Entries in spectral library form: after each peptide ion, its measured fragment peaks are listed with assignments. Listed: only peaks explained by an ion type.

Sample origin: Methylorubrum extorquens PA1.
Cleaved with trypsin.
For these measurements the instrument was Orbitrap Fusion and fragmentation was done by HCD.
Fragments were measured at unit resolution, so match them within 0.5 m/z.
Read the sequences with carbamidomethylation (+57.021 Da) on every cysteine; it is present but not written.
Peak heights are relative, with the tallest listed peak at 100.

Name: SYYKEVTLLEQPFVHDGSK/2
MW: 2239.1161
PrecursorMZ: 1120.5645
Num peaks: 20
129.17 41 y1-H2O
136.13 50 imm Y
223.05 42 a2
291.22 22 y3
542.27 22 b4
543.23 76 y5
642.46 31 y6
653.21 30 b5-H2O
671.22 26 b5
770.46 25 b6
886.46 100 y8
887.60 46 y8 isotope
984.46 94 b8
985.39 20 b8 isotope
1014.75 23 y9
1097.66 40 b9
1143.67 31 y10
1256.81 55 y11
1257.86 46 y11 isotope
1470.80 27 y13
How sure: 99%

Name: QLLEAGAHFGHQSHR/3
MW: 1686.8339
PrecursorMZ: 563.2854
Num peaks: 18
175.10 21 y1
214.18 13 a2
224.15 10 b2-H2O
399.11 10 y3
434.77 15 y7²⁺
467.25 7 b4-NH3
527.28 9 y4
557.46 72 precursor-H2O³⁺
567.44 26 y10²⁺
603.01 100 y11²⁺
658.55 31 y12-H2O²⁺
664.45 7 y5
665.35 7 b7-H2O
667.43 51 y12²⁺
721.47 21 y6
723.82 63 y13²⁺
780.67 21 y14²⁺
868.70 17 y7
How sure: 99%

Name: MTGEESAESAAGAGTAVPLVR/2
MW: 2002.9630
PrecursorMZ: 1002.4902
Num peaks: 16
175.13 13 y1
274.11 12 y2
369.21 13 y3-H2O
484.31 100 y4
583.39 19 y5
635.23 12 b6
755.56 18 y7
812.43 34 y8
883.80 22 y9
940.73 37 y10
941.72 23 y10 isotope
1011.76 35 y11
1012.72 22 y11 isotope
1082.43 20 y12
1169.74 17 y13
1456.95 12 y16
How sure: 99%

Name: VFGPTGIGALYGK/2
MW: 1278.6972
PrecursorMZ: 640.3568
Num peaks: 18
120.14 91 imm F
129.21 22 y1-H2O
136.15 22 imm Y
147.15 25 y1
204.15 27 y2
219.08 100 a2
229.14 15 b2-H2O
247.22 56 b2
367.24 49 y3
480.25 24 y4
488.95 91 y10²⁺
591.04 19 y12²⁺
608.38 80 y6
721.52 14 y7
778.51 43 y8
779.56 24 y8 isotope
1033.55 61 y11
1034.71 47 y11 isotope
How sure: 99%

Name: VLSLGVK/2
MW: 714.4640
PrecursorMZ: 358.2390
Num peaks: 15
129.15 42 y1-H2O
147.13 42 y1
185.11 100 a2
213.13 19 b2
228.16 5 y2-H2O
246.22 13 y2
272.24 5 a3
303.18 43 y3
416.24 12 y4
442.32 5 a5
503.32 87 y5
504.36 25 y5 isotope
598.45 6 y6-H2O
616.45 37 y6
617.49 11 y6 isotope
How sure: 99%